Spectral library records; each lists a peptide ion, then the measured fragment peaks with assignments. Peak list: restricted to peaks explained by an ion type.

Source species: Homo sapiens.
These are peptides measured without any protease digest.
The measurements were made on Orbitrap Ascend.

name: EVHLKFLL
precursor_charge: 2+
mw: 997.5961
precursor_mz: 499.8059
peak_mz: [110.071,120.081,132.102,201.123,245.186,348.167,366.178,479.262,520.350,589.348,633.434,736.409,770.494,849.499,998.603]
rel: [13,17,21,28,16,22,19,5,15,6,19,35,100,33,38]
ion: ["imm(H)","imm(F)","y1","a2","y2","b3-H2O","b3","b4","y4","b5-H2O","y5","b6-H2O","y6","b7-H2O","parent"]
Certainty: near certain

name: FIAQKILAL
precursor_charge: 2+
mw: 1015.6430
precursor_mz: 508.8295
peak_mz: [120.081,132.102,185.129,200.103,203.139,233.165,257.160,261.160,298.213,328.198,332.197,370.243,426.308,441.282,557.402,588.352,668.439,683.422,685.462,701.433,756.498,814.522,869.578,885.564]
rel: [49,14,8,8,12,100,2,15,2,6,4,3,8,24,12,2,4,3,5,10,73,13,3,10]
ion: ["imm(F)","y1","y2-H2O","internal AQ","y2","a2","internal QK","b2","y3-H2O","internal AQK","b3","y7-NH3²⁺","internal KILA","internal IAQK","y5","b5","y6-NH3","b6-H2O","y6","b6","y7","b7","y8","b8"]
Certainty: near certain

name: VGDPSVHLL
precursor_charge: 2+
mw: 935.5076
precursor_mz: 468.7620
peak_mz: [110.071,129.102,132.102,157.097,185.092,213.087,223.156,237.135,245.187,251.151,272.125,324.167,346.672,350.219,382.245,403.210,421.220,437.250,456.210,481.314,534.304,550.336,555.276,568.346,647.390,665.399,692.337,762.412,780.426,819.438,837.448]
rel: [4,5,1,8,3,1,2,2,2,10,20,3,2,2,21,1,18,3,1,4,24,1,1,9,3,100,2,1,16,2,34]
ion: ["imm(H)","a2","y1","b2","internal PS","internal DP","internal HL-CO","internal VH","y2","internal HL","b3","internal SVH","b7²⁺","internal VHL","y3","b8²⁺","internal PSVH","internal SVHL","b5","y4","internal PSVHL","y5-H2O","b6","y5","y6-H2O","y6","b7","y7-H2O","y7","y8-H2O","y8"]
Certainty: near certain

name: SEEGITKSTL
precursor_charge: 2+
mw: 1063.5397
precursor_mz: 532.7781
peak_mz: [132.102,189.087,199.072,217.082,230.150,233.149,346.125,385.136,403.147,448.278,549.325,662.408,701.421,719.430,830.461,848.474,915.446,933.456]
rel: [16,100,7,91,25,11,13,7,17,22,61,11,6,71,22,89,12,14]
ion: ["y1","a2","b2-H2O","b2","internal TK","y2","b3","b4-H2O","b4","y4","y5","y6","y7-H2O","y7","y8-H2O","y8","b9-H2O","b9"]
Certainty: near certain